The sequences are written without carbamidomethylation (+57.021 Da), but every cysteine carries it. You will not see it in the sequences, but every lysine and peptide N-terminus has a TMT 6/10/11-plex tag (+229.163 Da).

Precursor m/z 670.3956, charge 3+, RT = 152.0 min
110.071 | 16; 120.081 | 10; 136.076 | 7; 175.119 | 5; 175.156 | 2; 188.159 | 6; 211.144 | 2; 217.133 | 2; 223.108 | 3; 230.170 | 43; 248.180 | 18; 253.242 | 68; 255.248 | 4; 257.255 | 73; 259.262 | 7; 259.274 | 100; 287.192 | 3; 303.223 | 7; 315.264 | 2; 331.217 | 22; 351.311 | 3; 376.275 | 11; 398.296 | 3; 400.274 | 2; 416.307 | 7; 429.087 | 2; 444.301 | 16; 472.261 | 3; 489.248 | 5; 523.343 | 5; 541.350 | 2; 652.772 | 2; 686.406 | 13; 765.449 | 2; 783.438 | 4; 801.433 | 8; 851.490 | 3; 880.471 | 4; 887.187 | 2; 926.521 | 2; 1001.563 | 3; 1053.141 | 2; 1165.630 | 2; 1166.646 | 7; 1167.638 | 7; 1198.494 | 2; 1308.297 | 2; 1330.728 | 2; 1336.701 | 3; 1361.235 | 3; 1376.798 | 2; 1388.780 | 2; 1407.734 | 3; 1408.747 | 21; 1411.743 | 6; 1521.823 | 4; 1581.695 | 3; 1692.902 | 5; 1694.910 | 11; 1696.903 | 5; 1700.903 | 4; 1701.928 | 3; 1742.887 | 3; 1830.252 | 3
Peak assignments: 376.275 (y1 +K) | 523.343 (y2 +F) | 686.406 (y3 +Y) | 801.433 (y4 +D) | 783.438 (y8 2+) | 331.217 (b1 +T) | 444.301 (b2 +L) | 541.350 (b3 +P) | 851.490 (b5 +FY) | 303.223 (a1) | 416.307 (a2) | 120.081 (imm F) | 136.076 (imm Y) | 230.170 (cleaved tag)
Assignment: TLPFYKDYFK, probability 0.99
PTMs: only the fixed ones
Theoretical neutral mass: 2008.1642 Da
Precursor error: +0.4 ppm
Bond coverage: 8 of 9
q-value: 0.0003
Protein match: Aminopeptidase (MGAL_10B019629, A0A8B6D196)
Location: 315-324
Protein's organism: Mytilus galloprovincialis

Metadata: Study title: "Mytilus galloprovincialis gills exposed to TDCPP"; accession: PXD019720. This one is from Mytilus galloprovincialis. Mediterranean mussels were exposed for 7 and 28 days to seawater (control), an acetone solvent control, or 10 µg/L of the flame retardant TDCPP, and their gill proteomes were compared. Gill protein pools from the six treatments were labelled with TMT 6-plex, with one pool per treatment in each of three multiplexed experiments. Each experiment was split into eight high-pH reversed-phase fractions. Experimental condition: run type: fraction series; material: gills; mixed conditions: control, solvent control (acetone) and TDCPP 10 µg/L at 7 and 28 days; extract: high pH reversed-phase peptide fraction; fraction: fraction 8. The enzyme used for digestion was trypsin. Instrument for these spectra: LTQ Orbitrap Elite.